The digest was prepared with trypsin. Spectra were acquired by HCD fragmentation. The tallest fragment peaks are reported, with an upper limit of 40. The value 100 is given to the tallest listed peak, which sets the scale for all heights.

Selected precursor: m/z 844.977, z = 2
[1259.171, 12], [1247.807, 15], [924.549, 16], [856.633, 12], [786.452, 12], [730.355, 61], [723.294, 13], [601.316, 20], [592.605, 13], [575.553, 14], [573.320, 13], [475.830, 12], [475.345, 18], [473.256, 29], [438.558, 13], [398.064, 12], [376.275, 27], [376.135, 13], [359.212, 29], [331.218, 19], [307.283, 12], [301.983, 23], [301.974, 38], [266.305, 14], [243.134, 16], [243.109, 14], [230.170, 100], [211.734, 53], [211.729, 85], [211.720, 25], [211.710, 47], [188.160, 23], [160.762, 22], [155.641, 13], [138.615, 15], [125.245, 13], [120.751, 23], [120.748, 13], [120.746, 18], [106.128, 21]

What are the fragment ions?
376.275 [y1] | 475.345 [y2] | 359.212 [b1] | 473.256 [b2] | 601.316 [b3] | 730.355 [b4] | 331.218 [a1] | 573.320 [a3] | 230.170 [whole tag]

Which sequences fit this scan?
* [+229.1629]-ENQEIELEVK[+229.1629] (99%)

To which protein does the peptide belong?
LD32453p (Q4QQB8), residues 911 to 920 (not unique: other genes encoding it, 1).